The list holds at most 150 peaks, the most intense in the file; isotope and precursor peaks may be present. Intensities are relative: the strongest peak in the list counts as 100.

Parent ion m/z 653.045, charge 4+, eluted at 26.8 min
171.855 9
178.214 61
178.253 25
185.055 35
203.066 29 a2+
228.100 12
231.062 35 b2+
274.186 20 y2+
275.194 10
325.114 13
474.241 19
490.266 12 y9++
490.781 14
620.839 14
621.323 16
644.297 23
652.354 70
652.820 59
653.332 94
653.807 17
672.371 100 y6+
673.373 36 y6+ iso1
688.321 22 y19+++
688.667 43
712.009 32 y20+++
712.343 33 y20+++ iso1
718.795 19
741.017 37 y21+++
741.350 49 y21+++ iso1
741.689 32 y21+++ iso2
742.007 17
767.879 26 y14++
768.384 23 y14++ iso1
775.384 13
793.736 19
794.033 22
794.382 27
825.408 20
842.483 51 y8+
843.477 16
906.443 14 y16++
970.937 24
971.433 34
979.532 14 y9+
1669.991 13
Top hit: DDGTSAGGHYNPEDVDHGLPTAEVR
Est. probability: 90%
Other possibilities: -
Mods: none | Matched intensity: 43% | Bonds covered: 10 of 24 | Residues whose order the peaks leave open: G3-T4, G7-H9, Y10-N11, P12-D16, G18-L19, P20-E23, V24-R25

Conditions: The analysed material came from Pyropia haitanensis. Conditions of this sample: material: thalli; treatment: hydrated (control). Digestion protease: trypsin. Fragment spectra were generated by HCD and measured on Orbitrap Fusion Lumos.